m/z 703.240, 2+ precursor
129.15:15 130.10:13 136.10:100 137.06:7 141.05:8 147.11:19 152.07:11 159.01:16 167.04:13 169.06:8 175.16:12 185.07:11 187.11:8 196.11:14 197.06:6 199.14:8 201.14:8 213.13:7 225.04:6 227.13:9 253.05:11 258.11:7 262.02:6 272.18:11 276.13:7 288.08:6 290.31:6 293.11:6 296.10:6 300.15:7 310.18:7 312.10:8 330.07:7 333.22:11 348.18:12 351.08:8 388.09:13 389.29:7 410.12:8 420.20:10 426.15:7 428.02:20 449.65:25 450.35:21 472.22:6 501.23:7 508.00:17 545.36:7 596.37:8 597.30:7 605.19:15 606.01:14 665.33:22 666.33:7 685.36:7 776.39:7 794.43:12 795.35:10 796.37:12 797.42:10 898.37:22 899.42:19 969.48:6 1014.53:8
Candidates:
1. S(+79.97)GS(+79.97)GYEGSTSWK | 0.95
Formula: C53H78N14O27P2
Calculated monoisotopic mass: 1404.4636 Da
Explained intensity: 34%
Taxon: Mus musculus
Observed mass: 1404.465 Da
Order not shown by the fragments: S1-G2, G4-Y5, G7-T9
Fragment assignments: 129.15 y_1-H2O | 136.10 imm Y | 147.11 y_1 | 159.01 imm W | 225.04 b_2 | 333.22 y_2 | 351.08 b_4-H3PO4 | 420.20 y_3 | 508.00 y_9^2+ | 665.33 y_6 | 666.33 y_6 13C | 776.39 y_7-H2O | 794.43 y_7 | 1014.53 y_9

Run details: Sample species: Mus musculus. Instrument = Orbitrap Fusion Lumos. The fragment scans are low resolution (about ±0.5 m/z).